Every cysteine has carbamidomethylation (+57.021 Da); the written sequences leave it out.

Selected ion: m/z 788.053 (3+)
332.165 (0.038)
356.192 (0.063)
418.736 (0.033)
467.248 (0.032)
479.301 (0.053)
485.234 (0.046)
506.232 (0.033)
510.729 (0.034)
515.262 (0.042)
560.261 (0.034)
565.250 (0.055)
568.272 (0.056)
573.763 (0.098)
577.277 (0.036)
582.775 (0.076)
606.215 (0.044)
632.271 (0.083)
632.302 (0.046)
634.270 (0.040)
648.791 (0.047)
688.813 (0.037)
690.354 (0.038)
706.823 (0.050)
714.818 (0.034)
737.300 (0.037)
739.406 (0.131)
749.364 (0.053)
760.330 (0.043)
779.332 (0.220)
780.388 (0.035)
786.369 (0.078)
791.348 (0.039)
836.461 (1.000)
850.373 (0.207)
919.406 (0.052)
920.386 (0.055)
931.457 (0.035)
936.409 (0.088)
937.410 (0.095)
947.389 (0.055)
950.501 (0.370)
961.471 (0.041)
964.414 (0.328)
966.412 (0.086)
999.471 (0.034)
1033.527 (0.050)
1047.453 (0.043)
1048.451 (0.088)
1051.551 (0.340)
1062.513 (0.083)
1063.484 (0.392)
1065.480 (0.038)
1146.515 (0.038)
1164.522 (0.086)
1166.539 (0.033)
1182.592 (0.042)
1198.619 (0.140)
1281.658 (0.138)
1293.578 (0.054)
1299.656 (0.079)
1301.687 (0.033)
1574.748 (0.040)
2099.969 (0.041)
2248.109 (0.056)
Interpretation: VQQEM(ox)FANVTFTNPFNFALK (very high, 99%)
Mods: oxidation on M5 | Formula: C109H160N26O31S | Monoisotopic mass: 2361.1464 Da | Share of listed intensity explained: 68% | Cleavages seen: 12 of 19 | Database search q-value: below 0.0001 | Measured neutral mass: 2361.137 Da | Stretches of unproven order: V1-Q3, F15-K20
Ions assigned: 356.19 -> b3 | 418.74 -> y7^2 | 467.25 -> y8-NH3^2 | 485.23 -> b4 | 568.27 -> b5-CH4SO | 577.28 -> internal-PFNFA | 632.27 -> b5 | 690.35 -> internal-PFNFAL | 739.41 -> y6 | 779.33 -> b6 | 786.37 -> b7-CH4SO | 836.46 -> y7 | 850.37 -> b7 | 947.39 -> b8-NH3 | 950.50 -> y8 | 964.41 -> b8 | 1033.53 -> y9-H2O | 1051.55 -> y9 | 1063.48 -> b9 | 1146.52 -> b10-H2O | 1164.52 -> b10 | 1198.62 -> y10 | 1281.66 -> y11-H2O | 1293.58 -> b11-H2O | 1299.66 -> y11

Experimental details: enzyme=trypsin. Acquired on timsTOF Pro.